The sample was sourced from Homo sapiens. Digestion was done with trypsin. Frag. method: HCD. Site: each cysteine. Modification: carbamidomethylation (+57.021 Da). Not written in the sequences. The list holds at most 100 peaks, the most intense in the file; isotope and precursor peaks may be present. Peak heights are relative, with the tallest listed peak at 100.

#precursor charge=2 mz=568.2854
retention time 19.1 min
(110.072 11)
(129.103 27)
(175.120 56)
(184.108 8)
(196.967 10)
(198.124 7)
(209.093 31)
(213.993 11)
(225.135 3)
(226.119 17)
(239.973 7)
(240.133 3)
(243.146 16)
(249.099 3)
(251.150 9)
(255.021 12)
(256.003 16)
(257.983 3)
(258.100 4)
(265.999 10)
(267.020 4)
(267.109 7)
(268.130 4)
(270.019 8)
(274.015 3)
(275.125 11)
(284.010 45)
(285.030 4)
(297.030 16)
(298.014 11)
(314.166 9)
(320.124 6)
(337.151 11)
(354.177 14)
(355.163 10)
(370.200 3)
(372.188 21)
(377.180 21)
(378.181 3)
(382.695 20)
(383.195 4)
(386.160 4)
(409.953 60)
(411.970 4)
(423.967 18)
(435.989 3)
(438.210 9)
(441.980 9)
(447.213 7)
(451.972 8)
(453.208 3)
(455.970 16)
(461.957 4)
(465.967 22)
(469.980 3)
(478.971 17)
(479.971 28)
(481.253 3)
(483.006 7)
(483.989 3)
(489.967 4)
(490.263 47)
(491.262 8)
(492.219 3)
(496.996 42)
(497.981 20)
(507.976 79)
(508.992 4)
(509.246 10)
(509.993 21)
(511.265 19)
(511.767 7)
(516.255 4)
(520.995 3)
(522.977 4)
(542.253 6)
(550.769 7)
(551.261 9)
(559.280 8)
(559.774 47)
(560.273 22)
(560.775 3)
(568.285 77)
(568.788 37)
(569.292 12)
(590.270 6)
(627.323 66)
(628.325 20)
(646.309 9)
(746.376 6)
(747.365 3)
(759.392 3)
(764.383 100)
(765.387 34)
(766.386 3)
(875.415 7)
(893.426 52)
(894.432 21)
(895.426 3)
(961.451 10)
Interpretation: NKEHHLSDR
Reliability: 0.99
Elemental formula: C46H74N18O16 | Calculated monoisotopic mass: 1134.5530 Da | Precursor mass error: +2.8 ppm | Protein: Alpha-ketoglutarate-dependent dioxygenase alkB homolog 3 (ALKBH3, Q96Q83) | Position in protein: 44-52 | Organism: Homo sapiens | Measured neutral mass: 1134.556 Da
Peaks accounted for: y1 (175.120), y3 (377.180), y4 (490.263), y5 (627.323), y5 2+ (314.166), y6 (764.383), y6 2+ (382.695), y7 (893.426), y7 2+ (447.213), y8 2+ (511.265), b2 (243.146), b3 (372.188), b4 (509.246), b5 (646.309), b6 (759.392), b8 (961.451), y6-H2O (746.376), y7-H2O (875.415), y7-H2O 2+ (438.210), b2-H2O (225.135), b2-NH3 (226.119), b3-H2O (354.177), b3-NH3 (355.163), b4-NH3 (492.219), a4 (481.253), p-H2O 2+ (559.280), p-NH3 2+ (559.774), p 2+ (568.285), int. EH-H2O (249.099), int. HL (251.150), int. EH (267.109), int. HH (275.125), int. HLSD (453.208), immonium H (110.072), y3 isotope (378.181), y6 2+ isotope (383.195), y4 isotope (491.262), y8 2+ isotope (511.767), p-NH3 2+ isotope (560.273), p-NH3 2+ 2nd isotope (560.775), p 2+ isotope (568.788), p 2+ 2nd isotope (569.292), y5 isotope (628.325), y6 isotope (765.387), y6 2nd isotope (766.386), y7 isotope (894.432)